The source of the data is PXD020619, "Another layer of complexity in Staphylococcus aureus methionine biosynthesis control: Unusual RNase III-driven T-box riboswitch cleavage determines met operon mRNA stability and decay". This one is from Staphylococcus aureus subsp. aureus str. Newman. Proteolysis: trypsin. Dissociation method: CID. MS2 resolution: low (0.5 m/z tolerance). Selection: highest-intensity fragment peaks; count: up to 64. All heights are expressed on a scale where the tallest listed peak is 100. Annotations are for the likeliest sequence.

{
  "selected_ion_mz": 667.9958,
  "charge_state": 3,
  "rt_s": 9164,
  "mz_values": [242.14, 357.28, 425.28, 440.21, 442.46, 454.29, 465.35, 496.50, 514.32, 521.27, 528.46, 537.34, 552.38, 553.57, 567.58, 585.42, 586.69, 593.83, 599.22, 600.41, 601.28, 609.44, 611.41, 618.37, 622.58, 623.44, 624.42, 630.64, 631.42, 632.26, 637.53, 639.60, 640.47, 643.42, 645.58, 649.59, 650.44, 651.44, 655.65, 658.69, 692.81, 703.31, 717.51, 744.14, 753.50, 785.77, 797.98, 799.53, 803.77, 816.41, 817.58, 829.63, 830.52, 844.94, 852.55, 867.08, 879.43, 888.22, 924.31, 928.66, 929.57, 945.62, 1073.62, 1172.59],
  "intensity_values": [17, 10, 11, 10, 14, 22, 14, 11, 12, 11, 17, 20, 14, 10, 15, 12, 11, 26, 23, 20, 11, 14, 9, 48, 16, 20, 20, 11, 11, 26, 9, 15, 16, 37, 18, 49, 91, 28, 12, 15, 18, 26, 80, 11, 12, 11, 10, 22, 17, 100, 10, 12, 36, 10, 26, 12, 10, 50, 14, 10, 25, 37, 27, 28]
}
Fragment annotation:
| m/z | ion |
|---|---|
| 242.14 | y2 +SK[Label:13C(6)15N(2)] |
| 618.37 | y5 +NDF |
| 717.51 | y6 +V |
| 830.52 | y7 +I |
| 945.62 | y8 +D |
| 1073.62 | y9 +Q |
| 537.34 | y9^2 |
| 593.83 | y10^2 +I |
| 650.44 | y11^2 +I |
| 632.26 | b5 |
| 703.31 | b6 +A |
| 816.41 | b7 +I |
| 929.57 | b8 +I |
| 465.35 | b8^2 |
| 1172.59 | b10 +QD |
| 643.42 | b11^2 +I |
| 692.81 | b12^2 +V |
| 817.58 | b7 isotope |
ID: C[Carbamidomethyl]NEVEAIIQDIVNDFSK[Label:13C(6)15N(2)] (almost certain)
PTMs: carbamidomethylation on C1 and a heavy SILAC label on K17
Formula: C79[13C]6H136N20[15N]2O31S
Calculated monoisotopic mass: 2000.9605 Da
Explained intensity: 48%
Bond coverage: 9 of 16
From protein: Polysaccharide biosynthesis protein CapD (capD, A0A0H3KA15)
Taxon: Staphylococcus aureus
Order not fixed by the main ion series: C1-E5, N13-F15, S16-K17